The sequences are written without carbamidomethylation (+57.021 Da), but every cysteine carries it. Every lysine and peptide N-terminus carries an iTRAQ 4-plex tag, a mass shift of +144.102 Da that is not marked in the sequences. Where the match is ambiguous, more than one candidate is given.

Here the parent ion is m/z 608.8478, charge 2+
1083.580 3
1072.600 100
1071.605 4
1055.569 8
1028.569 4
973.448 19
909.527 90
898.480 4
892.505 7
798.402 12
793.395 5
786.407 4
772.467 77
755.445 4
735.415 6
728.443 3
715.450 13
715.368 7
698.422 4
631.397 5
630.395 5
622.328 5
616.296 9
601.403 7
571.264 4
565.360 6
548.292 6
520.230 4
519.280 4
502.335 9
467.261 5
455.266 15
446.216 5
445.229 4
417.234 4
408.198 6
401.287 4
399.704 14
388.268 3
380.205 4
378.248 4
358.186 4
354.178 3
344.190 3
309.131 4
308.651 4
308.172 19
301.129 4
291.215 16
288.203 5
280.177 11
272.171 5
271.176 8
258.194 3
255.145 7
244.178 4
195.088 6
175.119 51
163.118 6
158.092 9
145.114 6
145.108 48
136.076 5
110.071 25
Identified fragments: 175.119: y1, 288.203: y2, 401.287: y3, 502.335: y4, 601.403: y5, 715.450: y6, 772.467: y7, 909.527: y8, 455.266: y8++, 308.172: b1, 445.229: b2, 616.296: b4, 308.651: b4++, 715.368: b5, 358.186: b5++, 158.092: y1-NH3, 271.176: y2-NH3, 698.422: y6-NH3, 755.445: y7-NH3, 892.505: y8-NH3, 798.402: b6-H2O, 399.704: b6-H2O++, 280.177: a1, 417.234: a2, 195.088: HG internal, 309.131: HGN internal, 408.198: HGNV internal, 110.071: immonium H, 136.076: immonium Y, 145.108: cleaved tag
Assignment: YHGNVTLLR, probability 99%
Modified residues: only the fixed ones; Elemental formula: C52[13C]3H89N16[15N]O14; Theoretical neutral mass: 1215.6846 Da; Explained intensity: 63%; Bond coverage: 8 of 8; From protein: Fatty acid synthase (Fasn, P19096); Residues: 2432-2440; Observed mass: 1215.681 Da; Residues the ladder does not order: none

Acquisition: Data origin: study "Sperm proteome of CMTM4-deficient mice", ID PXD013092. Sample origin: Mus musculus. Sample conditions: material: sperm; itraq mix: Cmtm4 knockout and wild type. Enzyme: trypsin. Analysis was carried out on Q Exactive.